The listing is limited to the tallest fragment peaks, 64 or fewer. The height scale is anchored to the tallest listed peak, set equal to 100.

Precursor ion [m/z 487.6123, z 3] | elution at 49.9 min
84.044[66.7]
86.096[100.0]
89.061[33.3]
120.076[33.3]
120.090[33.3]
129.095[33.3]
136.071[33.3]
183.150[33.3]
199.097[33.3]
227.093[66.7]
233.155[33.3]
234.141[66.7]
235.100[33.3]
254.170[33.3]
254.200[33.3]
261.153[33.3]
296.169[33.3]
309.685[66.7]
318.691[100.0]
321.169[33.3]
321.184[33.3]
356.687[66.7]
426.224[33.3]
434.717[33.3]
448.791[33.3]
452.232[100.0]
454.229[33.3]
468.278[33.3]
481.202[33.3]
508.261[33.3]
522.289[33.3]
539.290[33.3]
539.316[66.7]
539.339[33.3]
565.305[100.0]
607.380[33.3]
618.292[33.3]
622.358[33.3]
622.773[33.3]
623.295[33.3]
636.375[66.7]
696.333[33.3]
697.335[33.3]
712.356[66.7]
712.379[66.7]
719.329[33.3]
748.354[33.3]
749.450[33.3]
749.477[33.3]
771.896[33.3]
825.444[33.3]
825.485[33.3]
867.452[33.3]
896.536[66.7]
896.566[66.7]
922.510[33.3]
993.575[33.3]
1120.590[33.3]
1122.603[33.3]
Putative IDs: {"LKPEAPIFLMSSK": 0.99}
Calculated monoisotopic mass: 1459.8109 Da
Precursor error: +2.9 ppm
Matched intensity: 41%
Cleavages seen: 7 of 12
Species: Helicobacter pylori
Observed mass: 1459.815 Da
Stretches of unproven order: L1-P3, L9-S11, S12-K13
Assignments: immonium E-H2O (84.044); immonium L/I (86.096); y2 (234.141); b5-H2O²⁺ (261.153); b6-H2O²⁺ (309.685); b6²⁺ (318.691); y6²⁺ (356.687); b4 (468.278); b5-NH3 (522.289); b5 (539.316); y5 (565.305); b6 (636.375); y6 (712.379); b7 (749.450); y7 (825.444); b8 (896.536); y8 (922.510); y10 (1122.603)

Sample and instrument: Sample conditions: organism: Helicobacter pylori. Enzyme used for proteolysis: trypsin.